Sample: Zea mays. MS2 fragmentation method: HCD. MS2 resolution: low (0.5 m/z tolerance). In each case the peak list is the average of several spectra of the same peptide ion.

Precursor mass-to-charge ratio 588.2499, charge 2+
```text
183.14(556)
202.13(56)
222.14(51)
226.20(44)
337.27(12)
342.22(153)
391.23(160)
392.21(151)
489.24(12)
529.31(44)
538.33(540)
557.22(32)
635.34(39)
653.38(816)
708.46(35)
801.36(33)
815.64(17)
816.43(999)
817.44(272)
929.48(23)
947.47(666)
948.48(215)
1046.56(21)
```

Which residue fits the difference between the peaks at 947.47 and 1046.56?
Gap: 99.09 | Match: valine (V) | Residue mass: 99.07

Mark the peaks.
391.23 [y(3) +EDK], 538.33 [y(4) +F], 653.38 [y(5) +D], 816.43 [y(6) +Y], 947.47 [y(7) +M], 1046.56 [y(8) +V], 635.34 [y(5)-H2O], 929.48 [y(7)-H2O], 342.22 [b(3)-H2O], 817.44 [y(6) isotope], 948.48 [y(7) isotope]

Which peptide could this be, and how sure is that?
1) EVMYDFEDK | 99%